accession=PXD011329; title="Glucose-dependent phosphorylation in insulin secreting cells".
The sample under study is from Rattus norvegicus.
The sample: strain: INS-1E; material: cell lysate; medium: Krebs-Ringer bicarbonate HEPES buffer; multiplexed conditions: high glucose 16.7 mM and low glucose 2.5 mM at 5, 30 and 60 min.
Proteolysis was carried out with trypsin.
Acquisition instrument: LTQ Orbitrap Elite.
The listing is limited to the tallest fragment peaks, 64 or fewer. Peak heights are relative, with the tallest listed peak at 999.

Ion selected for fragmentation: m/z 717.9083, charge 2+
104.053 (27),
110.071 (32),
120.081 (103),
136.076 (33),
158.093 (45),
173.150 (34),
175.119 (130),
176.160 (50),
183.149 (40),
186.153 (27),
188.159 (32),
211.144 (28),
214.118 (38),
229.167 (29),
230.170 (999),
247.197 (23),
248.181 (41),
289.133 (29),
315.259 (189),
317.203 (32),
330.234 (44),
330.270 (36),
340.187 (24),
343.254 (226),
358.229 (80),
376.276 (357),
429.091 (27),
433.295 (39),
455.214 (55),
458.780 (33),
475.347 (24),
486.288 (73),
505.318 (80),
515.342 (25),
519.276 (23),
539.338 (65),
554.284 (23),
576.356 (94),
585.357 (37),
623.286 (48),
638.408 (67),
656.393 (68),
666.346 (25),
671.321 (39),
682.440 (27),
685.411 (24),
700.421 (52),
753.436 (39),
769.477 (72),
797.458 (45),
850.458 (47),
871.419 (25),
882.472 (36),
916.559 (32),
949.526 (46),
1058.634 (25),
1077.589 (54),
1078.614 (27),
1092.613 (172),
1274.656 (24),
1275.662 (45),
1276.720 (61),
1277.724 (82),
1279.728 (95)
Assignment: [TMT6plex]-QQVALFAAAMR [0.99]
PTMs: a TMT 6/10/11-plex tag on the N-terminus | Chemical formula: C61[13C]4H108N17[15N]O16S | Precursor error: +0.3 ppm | Matched intensity: 42% | Bonds covered: 7 of 10 | From protein: Acetoacetyl-CoA synthetase (Aacs, Q9JMI1) | Residues: 136-146 | Organism: Rattus norvegicus | Neutral mass: 1433.802 Da
Interpreted peaks: intact tag (230.170) | y1+ (175.119) | immonium F (120.081) | b1+ (358.229) | b2+ (486.288) | b5+ (769.477) | b4+ (656.393) | y10+ (1077.589) | y8+ (850.458) | y9+ (949.526) | y1-NH3+ (158.093) | a1+ (330.234) | internal AAA (214.118) | b3+ (585.357) | y2-NH3+ (289.133) | immonium M (104.053) | y6+ (666.346) | y5+ (519.276)